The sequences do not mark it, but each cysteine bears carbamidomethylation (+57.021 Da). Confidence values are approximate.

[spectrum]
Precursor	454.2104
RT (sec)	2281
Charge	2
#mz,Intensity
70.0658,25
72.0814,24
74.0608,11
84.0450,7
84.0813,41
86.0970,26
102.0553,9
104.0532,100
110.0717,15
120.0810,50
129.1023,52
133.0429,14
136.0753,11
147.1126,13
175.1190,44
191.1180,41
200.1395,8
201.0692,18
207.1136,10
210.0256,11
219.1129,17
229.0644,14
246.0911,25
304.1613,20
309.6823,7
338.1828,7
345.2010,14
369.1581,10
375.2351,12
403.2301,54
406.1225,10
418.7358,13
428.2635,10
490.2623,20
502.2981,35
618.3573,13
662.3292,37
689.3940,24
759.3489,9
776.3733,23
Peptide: MNCVVER (confidence 0.99)
Chemical formula: C35H62N12O12S2 | Error: +1.2 ppm | Share of listed intensity explained: 47% | Bonds covered: 6 of 6
Peak labels:
y1+	175.12
y2+	304.16
y3+	403.23
y4+	502.30
y5+	662.33
y6+	776.37
b2+	246.09
b3+	406.12
y6-NH3+	759.35
b2-NH3+	229.06
imm(V)	72.08
imm(E-H2O)	84.05
imm(E)	102.06
imm(M)	104.05
imm(C(cam))	133.04

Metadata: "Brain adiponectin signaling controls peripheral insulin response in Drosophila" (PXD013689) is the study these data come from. Sample organism: Drosophila melanogaster. Sample conditions: material: whole larvae lysate; extract: anti-Myc immunoprecipitation. The protein sample was treated with trypsin for digestion. The instrument was Q Exactive.